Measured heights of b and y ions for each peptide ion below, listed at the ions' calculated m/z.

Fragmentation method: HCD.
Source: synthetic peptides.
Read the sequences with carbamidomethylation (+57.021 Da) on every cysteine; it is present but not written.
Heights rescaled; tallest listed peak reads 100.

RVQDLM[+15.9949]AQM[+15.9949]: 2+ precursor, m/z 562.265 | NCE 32
166.05 100 y1
250.13 1 b4 2+
256.18 5 b2
294.11 17 y2
306.68 9 b5 2+
365.15 12 y3
380.19 43 b6 2+
384.24 15 b3
415.71 7 b7 2+
479.74 1 b8 2+
499.26 52 b4
512.18 4 y4
612.35 67 b5
759.38 88 b6
830.42 59 b7
958.48 58 b8

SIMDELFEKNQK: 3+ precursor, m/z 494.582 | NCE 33
138.09 1 y2 2+
147.11 15 y1
195.11 1 y3 2+
201.12 46 b2
275.17 5 y2
389.21 30 y3
397.21 9 y6 2+
453.76 18 y7 2+
517.31 30 y4
518.28 27 y8 2+
575.79 49 y9 2+
641.31 100 y10 2+
646.35 41 y5
697.85 1 y11 2+
793.42 74 y6
906.50 25 y7
1035.55 12 y8
1150.57 13 y9

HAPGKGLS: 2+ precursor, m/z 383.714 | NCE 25
106.05 42 y1
110.07 27 H immonium
209.10 91 b2
219.13 12 y2
331.19 16 b7 2+
548.29 7 b6
558.32 100 y6
629.36 14 y7

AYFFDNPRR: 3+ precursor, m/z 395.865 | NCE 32
175.12 39 y1
214.64 9 y3 2+
235.11 13 b2
271.66 98 y4 2+
329.17 11 y5 2+
331.22 1 y2
402.71 46 y6 2+
428.27 6 y3
476.24 100 y7 2+
542.32 5 y4
557.78 10 y8 2+
657.34 5 y5
804.41 3 y6

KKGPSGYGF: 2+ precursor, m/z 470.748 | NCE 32
166.09 100 y1
223.11 82 y2
257.20 15 b2
314.22 11 b3
386.17 4 y3
498.30 6 b5
555.32 19 b6
684.30 7 y7
718.39 39 b7
775.41 36 b8
812.39 12 y8

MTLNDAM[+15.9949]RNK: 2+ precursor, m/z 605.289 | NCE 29
147.11 43 y1
233.10 90 b2
432.70 27 y7 2+
489.25 93 y8 2+
539.77 78 y9 2+
564.29 44 y4
575.25 13 b5
635.33 42 y5
750.36 48 y6
864.40 100 y7
977.48 59 y8
1078.53 8 y9

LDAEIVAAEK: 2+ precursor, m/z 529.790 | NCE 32
147.11 9 y1
229.12 100 b2
259.15 1 y5 2+
276.16 14 y2
300.16 23 b3
315.69 1 y6 2+
347.19 29 y3
418.23 52 y4
429.20 26 b4
517.30 61 y5
542.28 2 b5
630.38 66 y6
759.42 40 y7
830.46 98 y8
945.49 76 y9

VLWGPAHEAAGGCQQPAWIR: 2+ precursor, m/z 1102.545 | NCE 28
175.12 11 y1
288.20 4 y2
456.26 5 b4
474.28 4 y3
624.35 4 b6
642.37 32 y5
761.41 22 b7
770.43 10 y6
790.87 19 y14 2+
874.92 42 y16 2+
890.45 25 b8
898.49 5 y7
903.43 74 y17 2+
961.49 13 b9
996.47 100 y18 2+
1032.53 15 b10
1053.01 15 y19 2+
1058.52 5 y8
1089.55 4 b11
1115.54 6 y9
1172.56 25 y10
1314.64 32 y12
1443.68 20 y13
1562.72 5 b15
1580.74 4 y14

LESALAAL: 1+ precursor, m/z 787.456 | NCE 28
132.10 3 y1
203.14 20 y2
243.13 40 b2
274.18 11 y3
330.17 28 b3
387.26 17 y4
401.20 100 b4
458.30 4 y5
514.29 51 b5
545.33 6 y6
585.32 75 b6
656.36 46 b7
674.37 2 y7

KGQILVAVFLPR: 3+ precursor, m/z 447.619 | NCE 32
175.12 14 y1
186.12 1 b2
266.67 1 y4 2+
270.68 4 b5 2+
272.17 31 y2
314.18 5 b3
320.21 1 b6 2+
385.26 23 y3
427.27 26 b4
532.32 100 y4
540.35 38 b5
631.39 30 y5
639.42 28 b6
702.43 35 y6
710.46 28 b7
801.50 7 y7
809.52 7 b8
956.59 1 b9

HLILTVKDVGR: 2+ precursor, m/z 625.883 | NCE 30
175.12 21 y1
232.14 3 y2
251.15 79 b2
331.21 29 y3
364.23 26 b3
446.24 3 y4
477.32 11 b4
500.81 3 y9 2+
557.35 20 y10 2+
574.33 9 y5
673.40 9 y6
774.45 29 y7
887.53 45 y8
920.56 4 b8
1000.61 100 y9
1113.70 19 y10

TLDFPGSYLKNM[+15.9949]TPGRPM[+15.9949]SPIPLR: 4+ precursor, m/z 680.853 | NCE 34
175.12 29 y1
215.14 67 b2
330.17 100 b3
385.26 5 y3
463.76 3 y8 2+
477.23 3 b4
561.80 4 b10 2+
574.29 3 b5
576.31 6 y15 3+
595.39 5 y5
614.00 5 y16 3+
618.85 35 y11 2+
668.36 7 y17 3+
669.37 15 y12 2+
697.37 10 y18 3+
716.37 14 y19 3+
742.89 5 y13 2+
748.73 76 y20 3+
836.09 7 y22 3+
863.96 24 y15 2+
920.50 12 y16 2+
926.51 10 y8
1002.03 5 y17 2+
1045.55 3 y18 2+
1074.06 8 y19 2+
1122.58 8 b10
1122.58 8 y20 2+

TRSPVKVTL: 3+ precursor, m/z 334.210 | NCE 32
132.10 33 y1
173.10 5 b3 2+
221.62 6 b4 2+
233.15 19 y2
258.16 44 b2
332.22 2 y3
345.19 100 b3
384.74 12 b7 2+
435.26 6 b8 2+
442.24 3 b4
460.31 26 y4
541.31 59 b5
669.40 27 b6